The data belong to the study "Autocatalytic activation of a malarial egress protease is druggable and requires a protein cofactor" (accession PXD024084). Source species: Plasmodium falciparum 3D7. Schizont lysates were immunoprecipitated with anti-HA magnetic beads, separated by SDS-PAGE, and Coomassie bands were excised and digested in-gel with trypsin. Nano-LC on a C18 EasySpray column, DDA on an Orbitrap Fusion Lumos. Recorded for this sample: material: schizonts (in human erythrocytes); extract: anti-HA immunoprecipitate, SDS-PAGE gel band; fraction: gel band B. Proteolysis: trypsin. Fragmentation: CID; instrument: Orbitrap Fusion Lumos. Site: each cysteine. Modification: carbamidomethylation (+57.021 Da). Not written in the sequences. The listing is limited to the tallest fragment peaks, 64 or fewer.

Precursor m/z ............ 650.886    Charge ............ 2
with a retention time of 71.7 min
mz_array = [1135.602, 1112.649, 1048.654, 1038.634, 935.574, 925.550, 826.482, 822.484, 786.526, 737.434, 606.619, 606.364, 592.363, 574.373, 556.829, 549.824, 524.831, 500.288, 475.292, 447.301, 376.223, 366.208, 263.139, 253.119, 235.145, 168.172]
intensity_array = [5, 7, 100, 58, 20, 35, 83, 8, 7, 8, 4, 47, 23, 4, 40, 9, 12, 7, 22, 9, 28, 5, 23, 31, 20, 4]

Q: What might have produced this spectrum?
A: {"VYLVPHILIYA": "confident"}

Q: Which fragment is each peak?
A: y2 = 253.119 | y7 = 826.482 | y8 = 925.550 | y9 = 1038.634 | b2 = 263.139 | b3 = 376.223 | b4 = 475.292 | b7 = 822.484 | b8 = 935.574 | b9 = 1048.654 | b9++ = 524.831 | b10++ = 606.364 | a2 = 235.145 | int. PHILI = 574.373 | int. PHILIY = 737.434

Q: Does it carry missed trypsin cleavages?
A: None were missed.